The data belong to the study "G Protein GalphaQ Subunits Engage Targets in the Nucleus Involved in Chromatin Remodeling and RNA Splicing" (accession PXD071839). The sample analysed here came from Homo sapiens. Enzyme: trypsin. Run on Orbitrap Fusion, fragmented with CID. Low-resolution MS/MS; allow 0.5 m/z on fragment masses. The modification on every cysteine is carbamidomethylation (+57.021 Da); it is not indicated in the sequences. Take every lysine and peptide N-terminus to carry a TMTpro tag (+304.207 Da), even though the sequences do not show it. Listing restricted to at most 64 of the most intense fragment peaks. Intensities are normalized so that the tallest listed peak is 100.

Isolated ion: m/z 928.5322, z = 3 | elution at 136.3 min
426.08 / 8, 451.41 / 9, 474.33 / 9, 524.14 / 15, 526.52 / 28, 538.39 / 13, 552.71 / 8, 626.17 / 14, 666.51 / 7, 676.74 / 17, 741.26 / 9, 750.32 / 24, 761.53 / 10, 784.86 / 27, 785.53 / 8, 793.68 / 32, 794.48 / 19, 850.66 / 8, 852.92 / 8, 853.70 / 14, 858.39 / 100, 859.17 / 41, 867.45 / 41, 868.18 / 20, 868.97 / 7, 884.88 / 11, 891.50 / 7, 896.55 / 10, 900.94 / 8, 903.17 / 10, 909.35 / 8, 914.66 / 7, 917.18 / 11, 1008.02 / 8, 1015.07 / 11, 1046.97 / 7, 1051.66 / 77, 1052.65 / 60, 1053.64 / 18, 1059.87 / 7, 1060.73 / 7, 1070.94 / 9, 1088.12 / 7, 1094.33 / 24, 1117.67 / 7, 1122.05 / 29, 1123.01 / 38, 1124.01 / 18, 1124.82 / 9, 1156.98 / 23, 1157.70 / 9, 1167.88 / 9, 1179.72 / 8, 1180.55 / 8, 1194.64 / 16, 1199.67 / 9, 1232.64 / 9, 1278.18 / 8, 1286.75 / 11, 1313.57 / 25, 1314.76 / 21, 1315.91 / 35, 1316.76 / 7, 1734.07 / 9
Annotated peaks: 858.39 b10-H2O++ or b10-NH3++ | 1051.66 y6 | 1052.65 y6 M+1 | 867.45 b10++ | 793.68 b9++ | 526.52 y6++ | 750.32 b8++ | 676.74 b7++ | 524.14 b4++ | 626.17 b6++ | 538.39 y2 | 1015.07 y15-H2O++ | 451.41 y1 | 474.33 b3++ | 426.08 b2++ | 850.66 b2 | 552.71 b5++ | 1059.87 b13++ | 1046.97 b4 | 666.51 y3
Possible peptides:
  KLPVGFTFSFPCQQSK | 99%
Calculated mass: 2782.5662 Da; Matched intensity: 45%; Cleavages seen: 12 of 15; Protein: Hexokinase-1 (HK1, P19367); Position in protein: 147-162; Residues whose order the peaks leave open: K1-L2, P11-Q13